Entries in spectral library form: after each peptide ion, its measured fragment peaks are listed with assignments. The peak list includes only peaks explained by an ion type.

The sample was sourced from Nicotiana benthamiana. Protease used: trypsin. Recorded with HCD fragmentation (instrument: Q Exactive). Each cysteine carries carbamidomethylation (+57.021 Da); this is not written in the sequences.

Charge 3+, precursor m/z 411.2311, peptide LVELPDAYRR
- 175.119|32% <y1>
- 185.165|83% <a2>
- 201.123|13% <internal VE-CO>
- 213.087|28% <internal PD>
- 213.159|17% <b2>
- 229.118|15% <internal VE>
- 283.164|50% <y4^2>
- 284.123|17% <internal PDA>
- 326.170|18% <internal LPD>
- 380.689|25% <y6-NH3^2>
- 389.203|81% <y6^2>
- 397.207|6% <internal LPDA>
- 445.745|51% <y7^2>
- 501.261|35% <y8-H2O^2>
- 510.266|100% <y8^2>
- 548.293|7% <y4-NH3>
- 559.800|51% <y9^2>
- 565.320|8% <y4>
- 603.291|8% <internal PDAYR>
- 663.321|7% <y5-NH3>
- 760.376|24% <y6-NH3>
- 777.400|24% <y6>
Certainty: 0.99

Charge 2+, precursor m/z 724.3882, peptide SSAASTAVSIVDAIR
- 157.061|12% <b2-H2O>
- 159.076|9% <internal SA>
- 173.128|10% <internal SI-CO>
- 175.071|8% <b2>
- 175.119|26% <y1>
- 185.128|8% <internal AI>
- 187.072|9% <internal DA>
- 201.123|12% <internal SI>
- 228.098|46% <b3-H2O>
- 230.113|10% <internal SAA>
- 246.108|43% <b3>
- 288.203|8% <y2>
- 299.135|11% <b4-H2O>
- 317.146|25% <b4>
- 359.241|16% <y3>
- 474.269|12% <y4>
- 487.212|10% <b6-H2O>
- 558.254|12% <b7-H2O>
- 573.336|26% <y5>
- 686.418|16% <y6>
- 773.452|94% <y7>
- 872.521|100% <y8>
- 943.559|76% <y9>
- 1044.604|53% <y10>
- 1131.639|67% <y11>
- 1202.672|24% <y12>
Certainty: 0.99

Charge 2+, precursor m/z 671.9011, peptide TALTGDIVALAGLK
- 173.092|94% <b2>
- 286.176|21% <b3>
- 317.217|12% <y3>
- 388.256|13% <y4>
- 501.341|14% <y5>
- 572.375|28% <y6>
- 784.532|19% <y8>
- 899.555|15% <y9>
- 956.576|71% <y10>
- 1057.621|100% <y11>
- 1170.706|18% <y12>
- 1178.673|16% <b13-H2O>
Certainty: 0.99

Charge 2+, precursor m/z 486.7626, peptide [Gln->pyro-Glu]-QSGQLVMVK
- 181.060|24% <b2-H2O>
- 246.180|64% <y2>
- 356.156|23% <a4>
- 377.221|90% <y3>
- 384.150|100% <b4>
- 476.286|71% <y4>
- 478.255|36% <prec-NH3^2>
- 497.234|52% <b5>
- 589.375|64% <y5>
- 700.409|39% <y6-NH3>
Certainty: 0.95

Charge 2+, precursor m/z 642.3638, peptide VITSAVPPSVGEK
- 159.076|4% <internal SA>
- 171.075|2% <internal TS-H2O>
- 171.112|5% <internal AV>
- 185.165|33% <a2>
- 187.071|3% <internal GE>
- 189.086|3% <internal TS>
- 197.129|3% <internal VP>
- 213.159|20% <b2>
- 215.138|5% <internal IT>
- 242.112|6% <internal TSA-H2O>
- 258.145|3% <y2-H2O>
- 260.124|8% <internal TSA>
- 296.195|3% <b3-H2O>
- 314.207|3% <b3>
- 333.177|3% <y3>
- 341.182|5% <internal PSVG>
- 355.197|3% <internal SAVP>
- 359.193|9% <internal TSAV>
- 454.268|7% <b5-H2O>
- 472.278|7% <b5>
- 519.275|3% <y5>
- 616.330|6% <y6>
- 695.377|4% <y7-H2O>
- 713.381|100% <y7>
- 812.451|15% <y8>
- 883.492|8% <y9>
- 970.519|11% <y10>
- 1071.563|17% <y11>
Certainty: 0.99